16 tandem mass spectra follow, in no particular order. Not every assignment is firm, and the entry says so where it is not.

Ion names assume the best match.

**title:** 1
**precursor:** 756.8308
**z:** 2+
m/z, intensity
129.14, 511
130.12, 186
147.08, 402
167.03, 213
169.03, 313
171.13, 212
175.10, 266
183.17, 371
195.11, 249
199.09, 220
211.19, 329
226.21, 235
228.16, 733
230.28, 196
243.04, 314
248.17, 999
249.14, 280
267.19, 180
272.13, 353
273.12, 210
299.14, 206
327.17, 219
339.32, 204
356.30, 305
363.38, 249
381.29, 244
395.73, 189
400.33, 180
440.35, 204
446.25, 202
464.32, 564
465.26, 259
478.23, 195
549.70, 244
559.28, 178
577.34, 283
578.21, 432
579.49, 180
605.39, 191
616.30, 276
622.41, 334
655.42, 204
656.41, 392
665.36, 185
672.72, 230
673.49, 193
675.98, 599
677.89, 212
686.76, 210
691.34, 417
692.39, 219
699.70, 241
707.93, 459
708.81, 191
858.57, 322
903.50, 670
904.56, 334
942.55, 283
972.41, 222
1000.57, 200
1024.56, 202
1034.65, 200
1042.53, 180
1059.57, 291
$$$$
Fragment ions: 129.14 (y1-H2O+), 147.08 (y1+), 211.19 (b2-NH3+), 228.16 (b2+), 248.17 (y2+), 356.30 (b3+), 446.25 (y4-H2O+), 464.32 (y4+), 559.28 (y5-H2O+), 577.34 (y5+), 579.49 (y10++), 691.34 (y6+), 692.39 (y6+ M+1), 707.93 (prec-H3PO4++), 903.50 (y8+), 904.56 (y8+ M+1), 972.41 (y9-H3PO4+), 1059.57 (y10-H3PO4+)
Peptide call: LNQSS[+79.9663]PDNLTDTK
Match confidence: 0.80
Other candidates: LNQS[+79.9663]SPDNLTDTK (0.15)
Localization is not certain.
Precursor neutral mass: 1511.647 Da

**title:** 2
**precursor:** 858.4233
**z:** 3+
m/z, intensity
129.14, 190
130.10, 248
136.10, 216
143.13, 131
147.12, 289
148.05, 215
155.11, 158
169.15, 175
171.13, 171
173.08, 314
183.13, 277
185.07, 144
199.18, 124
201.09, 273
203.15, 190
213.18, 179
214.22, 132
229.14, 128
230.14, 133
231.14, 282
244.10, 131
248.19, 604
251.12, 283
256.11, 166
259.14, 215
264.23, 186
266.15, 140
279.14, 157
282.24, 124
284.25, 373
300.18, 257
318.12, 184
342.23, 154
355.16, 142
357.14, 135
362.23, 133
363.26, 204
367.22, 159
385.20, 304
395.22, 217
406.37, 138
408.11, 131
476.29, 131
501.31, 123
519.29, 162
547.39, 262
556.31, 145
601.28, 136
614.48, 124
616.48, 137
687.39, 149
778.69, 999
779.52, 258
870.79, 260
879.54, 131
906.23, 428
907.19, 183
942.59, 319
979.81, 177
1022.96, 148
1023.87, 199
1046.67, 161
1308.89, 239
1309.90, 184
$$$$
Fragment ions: 129.14 (y1-H2O+), 130.10 (y1-NH3+), 136.10 (Imm-Y), 147.12 (y1+), 173.08 (a2+), 183.13 (b2-H2O+), 201.09 (b2+), 230.14 (y2-H2O+), 231.14 (y2-NH3+), 248.19 (y2+), 284.25 (b3-H2O+), 363.26 (y3+), 476.29 (y4+), 547.39 (y5+), 778.69 (y14++), 879.54 (b15++), 906.23 (y17-H3PO4++), 979.81 (y18-H3PO4++)
Peptide call: EATESFAS[+79.9663]DPILYRPVAVALDTK
Match confidence: 0.65
Other candidates: EATES[+79.9663]FASDPILYRPVAVALDTK (0.25); EAT[+79.9663]ESFASDPILYRPVAVALDTK (0.05)
Localization is not certain.
Precursor neutral mass: 2572.248 Da

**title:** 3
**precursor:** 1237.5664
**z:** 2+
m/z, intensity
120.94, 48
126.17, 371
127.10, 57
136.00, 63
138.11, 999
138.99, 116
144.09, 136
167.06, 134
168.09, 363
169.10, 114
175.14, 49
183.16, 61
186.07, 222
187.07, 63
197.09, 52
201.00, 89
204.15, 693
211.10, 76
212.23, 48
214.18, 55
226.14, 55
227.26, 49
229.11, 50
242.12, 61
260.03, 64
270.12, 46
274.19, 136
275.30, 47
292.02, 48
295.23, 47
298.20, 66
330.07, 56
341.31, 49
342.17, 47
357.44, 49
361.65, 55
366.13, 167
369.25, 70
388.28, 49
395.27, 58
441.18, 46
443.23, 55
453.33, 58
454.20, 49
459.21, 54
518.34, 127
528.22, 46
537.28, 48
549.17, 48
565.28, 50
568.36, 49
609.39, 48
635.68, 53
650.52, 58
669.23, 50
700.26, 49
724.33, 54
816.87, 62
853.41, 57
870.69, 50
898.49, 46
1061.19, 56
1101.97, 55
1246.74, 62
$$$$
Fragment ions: none
Peptide call: not identified
Precursor neutral mass: 2473.118 Da

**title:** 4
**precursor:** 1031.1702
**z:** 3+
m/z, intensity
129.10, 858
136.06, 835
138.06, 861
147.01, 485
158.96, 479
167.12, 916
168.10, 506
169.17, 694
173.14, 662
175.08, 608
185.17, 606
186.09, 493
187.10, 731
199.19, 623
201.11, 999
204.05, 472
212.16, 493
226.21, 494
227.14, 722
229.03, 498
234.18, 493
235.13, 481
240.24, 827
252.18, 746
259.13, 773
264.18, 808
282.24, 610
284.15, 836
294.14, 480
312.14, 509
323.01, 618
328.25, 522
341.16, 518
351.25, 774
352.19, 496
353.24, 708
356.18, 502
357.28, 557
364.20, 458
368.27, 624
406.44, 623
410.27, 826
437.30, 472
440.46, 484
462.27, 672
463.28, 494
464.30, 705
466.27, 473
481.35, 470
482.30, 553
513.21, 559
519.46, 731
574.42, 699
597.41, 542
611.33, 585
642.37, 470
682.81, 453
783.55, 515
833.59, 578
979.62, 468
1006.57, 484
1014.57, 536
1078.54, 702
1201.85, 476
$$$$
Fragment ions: none
Peptide call: unassigned
Precursor neutral mass: 3090.489 Da

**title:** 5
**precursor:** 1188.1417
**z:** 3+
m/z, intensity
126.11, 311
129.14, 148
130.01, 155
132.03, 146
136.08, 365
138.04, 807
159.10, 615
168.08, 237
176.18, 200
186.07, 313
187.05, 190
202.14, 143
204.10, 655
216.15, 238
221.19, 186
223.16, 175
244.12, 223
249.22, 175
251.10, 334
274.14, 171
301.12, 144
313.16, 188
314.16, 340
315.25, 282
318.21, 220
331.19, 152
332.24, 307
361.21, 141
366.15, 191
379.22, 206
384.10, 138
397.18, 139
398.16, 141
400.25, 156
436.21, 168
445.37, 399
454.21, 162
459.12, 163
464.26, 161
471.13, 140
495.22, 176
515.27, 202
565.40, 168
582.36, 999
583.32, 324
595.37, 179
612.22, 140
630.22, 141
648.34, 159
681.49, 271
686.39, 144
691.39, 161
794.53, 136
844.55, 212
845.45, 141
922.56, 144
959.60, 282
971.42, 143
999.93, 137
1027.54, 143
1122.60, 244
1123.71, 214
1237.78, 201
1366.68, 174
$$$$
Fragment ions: none
Peptide call: unassigned
Precursor neutral mass: 3561.403 Da

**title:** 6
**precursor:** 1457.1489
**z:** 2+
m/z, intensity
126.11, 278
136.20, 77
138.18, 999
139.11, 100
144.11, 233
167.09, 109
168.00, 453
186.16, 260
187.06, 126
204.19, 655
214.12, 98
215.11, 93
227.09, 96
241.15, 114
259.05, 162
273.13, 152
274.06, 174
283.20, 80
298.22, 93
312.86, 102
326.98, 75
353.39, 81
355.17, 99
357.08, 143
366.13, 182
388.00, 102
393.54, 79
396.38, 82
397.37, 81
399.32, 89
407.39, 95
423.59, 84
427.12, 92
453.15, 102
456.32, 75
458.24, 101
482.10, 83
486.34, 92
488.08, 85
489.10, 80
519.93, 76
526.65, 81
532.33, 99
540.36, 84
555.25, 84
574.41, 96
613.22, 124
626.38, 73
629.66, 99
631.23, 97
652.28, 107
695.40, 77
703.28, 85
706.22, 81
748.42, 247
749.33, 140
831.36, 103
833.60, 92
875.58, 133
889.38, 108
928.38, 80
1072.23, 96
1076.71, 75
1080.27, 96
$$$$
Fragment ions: none
Peptide call: not identified
Precursor neutral mass: 2912.283 Da

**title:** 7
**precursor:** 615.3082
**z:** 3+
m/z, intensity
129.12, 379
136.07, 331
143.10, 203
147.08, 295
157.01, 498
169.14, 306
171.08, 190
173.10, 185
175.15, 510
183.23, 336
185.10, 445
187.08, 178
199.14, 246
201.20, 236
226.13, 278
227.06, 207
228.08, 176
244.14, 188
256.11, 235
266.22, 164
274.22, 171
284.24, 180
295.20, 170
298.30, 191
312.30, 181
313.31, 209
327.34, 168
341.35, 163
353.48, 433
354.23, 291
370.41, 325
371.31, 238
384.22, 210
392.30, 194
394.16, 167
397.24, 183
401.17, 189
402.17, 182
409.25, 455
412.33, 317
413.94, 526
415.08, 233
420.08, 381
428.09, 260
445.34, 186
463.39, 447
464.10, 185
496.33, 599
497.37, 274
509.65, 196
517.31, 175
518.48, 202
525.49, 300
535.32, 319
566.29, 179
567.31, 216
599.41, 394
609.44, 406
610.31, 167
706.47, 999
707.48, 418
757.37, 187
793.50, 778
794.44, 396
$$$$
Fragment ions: 136.07 (Imm-Y), 175.15 (y1+), 185.10 (b2+), 295.20 (b3-H2O+ or y2-NH3+), 312.30 (y2+), 313.31 (b3+), 392.30 (y3-NH3+), 397.24 (y7++), 409.25 (y3+), 412.33 (b4+), 496.33 (y4+), 517.31 (b9-H2O++), 525.49 (b5+), 609.44 (y5+), 610.31 (y5+ M+1), 706.47 (y6+), 707.48 (y6+ M+1), 793.50 (y7+), 794.44 (y7+ M+1)
Peptide call: SPQVLYS[+79.9663]PVSPLSPHR
Match confidence: 0.90
Other candidates: SPQVLYSPVS[+79.9663]PLSPHR (0.05)
Localization is not certain.
Theoretical neutral mass: 1842.9029 Da | Precursor mass error: -0.1 ppm | Matched intensity: 39% | Backbone bonds with an ion: 11 of 15 | Precursor neutral mass: 1842.903 Da

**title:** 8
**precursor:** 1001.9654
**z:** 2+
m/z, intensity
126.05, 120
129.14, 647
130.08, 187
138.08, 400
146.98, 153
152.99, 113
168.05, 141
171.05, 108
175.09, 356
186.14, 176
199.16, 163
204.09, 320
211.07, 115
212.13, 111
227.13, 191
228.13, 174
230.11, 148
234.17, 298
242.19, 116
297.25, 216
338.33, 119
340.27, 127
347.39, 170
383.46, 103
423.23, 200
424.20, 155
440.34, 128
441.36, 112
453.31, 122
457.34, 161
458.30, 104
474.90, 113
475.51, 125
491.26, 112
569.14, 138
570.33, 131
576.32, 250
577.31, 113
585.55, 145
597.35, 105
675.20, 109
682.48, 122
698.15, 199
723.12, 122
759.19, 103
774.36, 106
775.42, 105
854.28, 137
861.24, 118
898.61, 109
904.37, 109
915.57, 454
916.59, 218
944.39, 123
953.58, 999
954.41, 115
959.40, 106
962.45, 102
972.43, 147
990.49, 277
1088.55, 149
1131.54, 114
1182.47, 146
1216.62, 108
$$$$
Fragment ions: 129.14 (y1-H2O+), 146.98 (y1+), 211.07 (b2-NH3+), 234.17 (y2+), 297.25 (b3-H3PO4+), 347.39 (y3+), 457.34 (y4-H2O+), 475.51 (y4+), 569.14 (b5+), 576.32 (y5+), 577.31 (y5+ M+1), 774.36 (b8-H3PO4+), 854.28 (b8-H2O+), 915.57 (y8+), 916.59 (y8+ M+1), 959.40 (b9+), 990.49 (b10-H3PO4+), 1088.55 (b10+), 1131.54 (y10+), 1216.62 (b12-H3PO4+)
Peptide call: KVS[+79.9663]SSSSESEPELTQLSK
Match confidence: 0.50
Other candidates: KVSSS[+79.9663]SSESEPELTQLSK (0.20); KVSS[+79.9663]SSSESEPELTQLSK (0.15); KVSSSS[+79.9663]SESEPELTQLSK (0.10)
Localization is not certain.
Precursor neutral mass: 2001.916 Da

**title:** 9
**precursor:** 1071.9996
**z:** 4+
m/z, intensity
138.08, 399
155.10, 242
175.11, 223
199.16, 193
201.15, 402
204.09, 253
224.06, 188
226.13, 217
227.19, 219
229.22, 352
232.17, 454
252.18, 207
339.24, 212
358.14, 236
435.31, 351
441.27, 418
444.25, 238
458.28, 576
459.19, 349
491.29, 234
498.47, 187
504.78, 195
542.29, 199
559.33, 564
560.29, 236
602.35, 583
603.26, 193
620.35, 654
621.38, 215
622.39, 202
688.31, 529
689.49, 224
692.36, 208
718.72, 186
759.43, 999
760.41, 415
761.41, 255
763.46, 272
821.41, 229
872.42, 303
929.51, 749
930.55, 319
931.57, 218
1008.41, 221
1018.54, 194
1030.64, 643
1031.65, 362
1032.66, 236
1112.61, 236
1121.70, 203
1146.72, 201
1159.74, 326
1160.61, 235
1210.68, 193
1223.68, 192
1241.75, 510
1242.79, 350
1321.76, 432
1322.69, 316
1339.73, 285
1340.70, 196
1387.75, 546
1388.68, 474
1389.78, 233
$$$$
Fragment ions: none
Peptide call: unknown
Precursor neutral mass: 4283.969 Da

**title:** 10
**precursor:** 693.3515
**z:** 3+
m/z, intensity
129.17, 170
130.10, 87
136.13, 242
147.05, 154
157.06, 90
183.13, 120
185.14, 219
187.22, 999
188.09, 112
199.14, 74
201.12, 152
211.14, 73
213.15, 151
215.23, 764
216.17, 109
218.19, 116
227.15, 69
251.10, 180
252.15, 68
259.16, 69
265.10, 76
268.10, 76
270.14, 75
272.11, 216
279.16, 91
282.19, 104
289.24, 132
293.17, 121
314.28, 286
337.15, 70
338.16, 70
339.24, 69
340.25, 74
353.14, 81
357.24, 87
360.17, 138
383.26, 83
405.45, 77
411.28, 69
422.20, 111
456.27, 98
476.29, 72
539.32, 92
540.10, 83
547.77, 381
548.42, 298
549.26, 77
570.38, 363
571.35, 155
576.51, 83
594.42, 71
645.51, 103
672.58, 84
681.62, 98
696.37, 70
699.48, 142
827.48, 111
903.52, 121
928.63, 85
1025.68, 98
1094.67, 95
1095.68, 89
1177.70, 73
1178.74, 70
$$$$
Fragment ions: 129.17 (y1-H2O+), 147.05 (y1+), 187.22 (a2+), 201.12 (y2-NH3+), 215.23 (b2+), 218.19 (y2+), 289.24 (y3+), 314.28 (b3+), 360.17 (y4+), 456.27 (y5-NH3+), 547.77 (y11-H3PO4++), 570.38 (y6+), 571.35 (y6+ M+1), 699.48 (y7+), 827.48 (y8+), 928.63 (y9+), 1025.68 (y10+), 1094.67 (y11-H3PO4+)
Peptide call: TLVLSSSPTS[+79.9663]PTQEPLAAAK
Match confidence: 0.80
Other candidates: TLVLSSS[+79.9663]PTSPTQEPLAAAK (0.10)
Localization is not certain.
Precursor neutral mass: 2077.033 Da

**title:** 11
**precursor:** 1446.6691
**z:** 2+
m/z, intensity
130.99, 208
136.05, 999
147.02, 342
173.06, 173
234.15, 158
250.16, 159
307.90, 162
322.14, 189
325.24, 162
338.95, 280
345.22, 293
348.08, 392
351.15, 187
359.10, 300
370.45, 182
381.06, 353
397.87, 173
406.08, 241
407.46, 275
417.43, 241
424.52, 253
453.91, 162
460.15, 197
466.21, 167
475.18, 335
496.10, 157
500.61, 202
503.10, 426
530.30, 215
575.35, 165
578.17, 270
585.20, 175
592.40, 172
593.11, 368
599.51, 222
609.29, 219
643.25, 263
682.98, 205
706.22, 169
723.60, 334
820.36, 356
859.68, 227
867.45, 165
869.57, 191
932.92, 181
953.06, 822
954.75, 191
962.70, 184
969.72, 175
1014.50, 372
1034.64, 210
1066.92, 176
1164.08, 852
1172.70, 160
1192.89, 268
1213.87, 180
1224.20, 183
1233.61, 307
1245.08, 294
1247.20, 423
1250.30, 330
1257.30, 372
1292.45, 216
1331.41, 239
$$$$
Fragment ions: none
Peptide call: unknown
Precursor neutral mass: 2891.324 Da

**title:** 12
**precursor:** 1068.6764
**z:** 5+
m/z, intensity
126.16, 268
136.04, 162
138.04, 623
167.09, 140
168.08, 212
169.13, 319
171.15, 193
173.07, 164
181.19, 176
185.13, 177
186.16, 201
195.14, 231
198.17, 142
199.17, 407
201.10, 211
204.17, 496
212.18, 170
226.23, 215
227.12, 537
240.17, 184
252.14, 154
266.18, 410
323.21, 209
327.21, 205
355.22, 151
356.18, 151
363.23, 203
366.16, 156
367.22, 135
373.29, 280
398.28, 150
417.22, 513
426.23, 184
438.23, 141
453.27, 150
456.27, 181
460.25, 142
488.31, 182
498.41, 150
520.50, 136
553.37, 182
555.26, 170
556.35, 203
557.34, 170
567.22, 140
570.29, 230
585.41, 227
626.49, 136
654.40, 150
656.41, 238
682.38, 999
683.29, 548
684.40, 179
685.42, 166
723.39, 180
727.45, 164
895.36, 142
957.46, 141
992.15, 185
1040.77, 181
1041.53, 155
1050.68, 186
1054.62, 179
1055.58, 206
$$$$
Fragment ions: none
Peptide call: unknown
Precursor neutral mass: 5338.346 Da

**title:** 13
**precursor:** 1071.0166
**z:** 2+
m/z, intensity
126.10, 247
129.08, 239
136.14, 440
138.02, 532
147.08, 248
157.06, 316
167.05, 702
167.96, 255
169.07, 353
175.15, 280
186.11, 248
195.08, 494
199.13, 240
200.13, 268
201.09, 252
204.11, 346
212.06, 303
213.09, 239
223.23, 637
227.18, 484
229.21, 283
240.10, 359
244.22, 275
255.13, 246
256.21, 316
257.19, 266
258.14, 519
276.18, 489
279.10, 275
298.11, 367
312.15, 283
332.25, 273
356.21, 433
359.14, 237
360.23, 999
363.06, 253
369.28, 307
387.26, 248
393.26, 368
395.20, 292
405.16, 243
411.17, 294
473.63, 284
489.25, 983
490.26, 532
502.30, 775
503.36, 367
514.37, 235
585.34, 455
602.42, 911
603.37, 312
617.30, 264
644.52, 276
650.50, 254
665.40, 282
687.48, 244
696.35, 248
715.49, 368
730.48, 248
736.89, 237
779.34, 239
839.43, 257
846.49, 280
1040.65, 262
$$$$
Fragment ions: none
Peptide call: no peptide assigned
Precursor neutral mass: 2140.019 Da

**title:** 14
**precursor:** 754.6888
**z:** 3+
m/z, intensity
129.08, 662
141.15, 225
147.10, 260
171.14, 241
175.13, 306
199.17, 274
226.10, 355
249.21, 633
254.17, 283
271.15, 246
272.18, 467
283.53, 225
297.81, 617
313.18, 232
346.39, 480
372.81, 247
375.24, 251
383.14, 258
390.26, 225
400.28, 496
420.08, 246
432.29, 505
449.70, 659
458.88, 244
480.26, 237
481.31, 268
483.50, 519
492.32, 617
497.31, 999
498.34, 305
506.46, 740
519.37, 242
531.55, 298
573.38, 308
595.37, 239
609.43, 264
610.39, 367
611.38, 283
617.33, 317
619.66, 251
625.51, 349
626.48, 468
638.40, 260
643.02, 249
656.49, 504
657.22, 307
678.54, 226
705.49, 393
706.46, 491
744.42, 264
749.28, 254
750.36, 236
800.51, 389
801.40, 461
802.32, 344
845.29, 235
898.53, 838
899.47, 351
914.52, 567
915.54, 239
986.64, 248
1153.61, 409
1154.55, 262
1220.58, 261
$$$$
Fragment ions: 129.08 (y1-H2O+), 147.10 (y1+), 249.21 (b4++), 254.17 (b2-NH3+), 271.15 (b2+), 297.81 (b5++), 346.39 (b6++), 372.81 (y7++), 383.14 (b3-NH3+), 400.28 (b3+), 432.29 (y4+), 480.26 (b4-NH3+), 497.31 (b4+), 498.34 (b4+ M+1), 506.46 (b10-H3PO4++), 519.37 (y5+), 744.42 (y7+), 801.40 (y8+), 898.53 (y9+), 899.47 (y9+ M+1), 914.52 (b9-H3PO4+), 1153.61 (y12+), 1154.55 (y12+ M+1)
Peptide call: NREPPPPGS[+79.9663]PPASPGPQSPSTK
Match confidence: 0.95
Theoretical neutral mass: 2261.0478 Da | Precursor mass error: -1.4 ppm | Matched intensity: 44% | Backbone bonds with an ion: 12 of 21 | Precursor neutral mass: 2261.045 Da

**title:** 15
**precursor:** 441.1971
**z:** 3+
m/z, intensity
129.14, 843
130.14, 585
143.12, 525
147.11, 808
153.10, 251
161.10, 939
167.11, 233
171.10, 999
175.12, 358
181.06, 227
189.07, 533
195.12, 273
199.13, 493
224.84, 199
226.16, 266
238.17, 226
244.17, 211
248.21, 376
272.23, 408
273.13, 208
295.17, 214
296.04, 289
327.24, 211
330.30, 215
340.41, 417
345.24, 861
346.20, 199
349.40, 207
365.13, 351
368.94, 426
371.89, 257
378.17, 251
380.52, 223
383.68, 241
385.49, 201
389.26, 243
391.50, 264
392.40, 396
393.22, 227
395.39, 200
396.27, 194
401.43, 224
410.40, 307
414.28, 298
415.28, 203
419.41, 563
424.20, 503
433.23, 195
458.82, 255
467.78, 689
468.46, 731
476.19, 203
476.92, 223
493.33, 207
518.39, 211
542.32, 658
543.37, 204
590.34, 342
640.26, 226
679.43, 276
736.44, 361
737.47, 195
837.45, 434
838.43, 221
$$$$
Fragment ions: 129.14 (y1-H2O+), 147.11 (y1+), 161.10 (a2+), 189.07 (b2+), 248.21 (y2+), 327.24 (y3-H2O+), 345.24 (y3+), 389.26 (y7++), 414.28 (y4-H3PO4+), 419.41 (y9-H3PO4++), 468.46 (y9++), 518.39 (y11-H3PO4++), 640.26 (y6+), 679.43 (y7-H3PO4+)
Peptide call: TSTPTGHGAS[+79.9663]PTK
Match confidence: 0.95
Theoretical neutral mass: 1320.5711 Da | Precursor mass error: -1.2 ppm | Matched intensity: 31% | Backbone bonds with an ion: 7 of 12 | Precursor neutral mass: 1320.569 Da

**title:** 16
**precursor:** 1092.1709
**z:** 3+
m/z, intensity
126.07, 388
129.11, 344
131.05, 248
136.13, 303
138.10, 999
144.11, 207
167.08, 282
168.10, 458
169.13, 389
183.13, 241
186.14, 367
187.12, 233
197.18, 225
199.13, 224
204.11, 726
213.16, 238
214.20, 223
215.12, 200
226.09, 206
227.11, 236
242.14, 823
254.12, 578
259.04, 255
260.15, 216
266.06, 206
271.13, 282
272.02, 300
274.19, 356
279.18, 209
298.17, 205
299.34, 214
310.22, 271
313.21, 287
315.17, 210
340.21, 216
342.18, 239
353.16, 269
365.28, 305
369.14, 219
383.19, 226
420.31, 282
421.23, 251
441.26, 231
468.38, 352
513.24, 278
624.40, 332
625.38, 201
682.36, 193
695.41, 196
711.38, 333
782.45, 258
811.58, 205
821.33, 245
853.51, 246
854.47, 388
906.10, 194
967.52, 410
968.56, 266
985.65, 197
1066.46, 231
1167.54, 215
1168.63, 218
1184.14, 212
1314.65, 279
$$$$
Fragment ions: none
Peptide call: none found
Precursor neutral mass: 3273.491 Da

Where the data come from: This one is from Mus musculus. Instrument | Orbitrap Fusion Lumos. Fragment masses are of low resolution, good to about 0.5 m/z.